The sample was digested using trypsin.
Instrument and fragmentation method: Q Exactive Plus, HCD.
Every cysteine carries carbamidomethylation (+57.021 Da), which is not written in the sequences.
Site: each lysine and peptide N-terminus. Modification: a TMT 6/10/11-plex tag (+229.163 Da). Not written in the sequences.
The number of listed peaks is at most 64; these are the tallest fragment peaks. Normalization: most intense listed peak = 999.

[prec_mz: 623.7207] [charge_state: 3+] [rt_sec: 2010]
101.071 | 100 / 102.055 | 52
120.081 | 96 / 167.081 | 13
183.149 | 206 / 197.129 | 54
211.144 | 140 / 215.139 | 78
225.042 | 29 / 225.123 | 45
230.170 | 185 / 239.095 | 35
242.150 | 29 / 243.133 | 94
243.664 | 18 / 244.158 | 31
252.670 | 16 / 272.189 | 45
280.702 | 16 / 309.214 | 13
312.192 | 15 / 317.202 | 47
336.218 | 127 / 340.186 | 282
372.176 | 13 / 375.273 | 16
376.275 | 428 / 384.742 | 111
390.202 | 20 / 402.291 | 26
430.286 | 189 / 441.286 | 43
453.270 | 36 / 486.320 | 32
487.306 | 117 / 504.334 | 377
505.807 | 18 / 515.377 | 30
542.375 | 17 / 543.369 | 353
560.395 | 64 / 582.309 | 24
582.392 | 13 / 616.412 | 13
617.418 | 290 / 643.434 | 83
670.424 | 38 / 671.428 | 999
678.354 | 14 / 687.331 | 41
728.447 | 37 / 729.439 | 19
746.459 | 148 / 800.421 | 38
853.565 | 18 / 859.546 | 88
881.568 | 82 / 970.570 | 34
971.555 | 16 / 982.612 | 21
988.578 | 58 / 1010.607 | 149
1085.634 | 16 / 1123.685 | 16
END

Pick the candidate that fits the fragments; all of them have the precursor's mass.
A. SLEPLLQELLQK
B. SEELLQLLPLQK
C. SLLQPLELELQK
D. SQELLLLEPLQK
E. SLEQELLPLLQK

(C)
Matched b and y ions: 9 for A, 6 for B, 15 for C, 6 for D and 7 for E.

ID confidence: 99%
Labelled peaks:
376.275 → y1 +K
504.334 → y2 +Q
252.670 → y2++
617.418 → y3 +L
309.214 → y3++
746.459 → y4 +E
859.546 → y5 +L
988.578 → y6 +E
317.202 → b1 +S
430.286 → b2 +L
543.369 → b3 +L
671.428 → b4 +Q
881.568 → b6 +PL
1010.607 → b7 +E
1123.685 → b8 +L
486.320 → y2-H2O
487.306 → y2-NH3
244.158 → y2-NH3++
728.447 → y4-H2O
729.439 → y4-NH3
970.570 → y6-H2O
971.555 → y6-NH3
402.291 → a2
515.377 → a3
643.434 → a4
853.565 → a6
982.612 → a7
183.149 → int(PL-CO)
211.144 → int(PL)
215.139 → int(LE-CO)
225.123 → int(LE-H2O)
242.150 → int(LQ)
243.133 → int(LE)
340.186 → int(PLE)
372.176 → int(ELE)
453.270 → int(PLEL)
582.309 → int(PLELE)
101.071 → imm Q
102.055 → imm E
230.170 → intact tag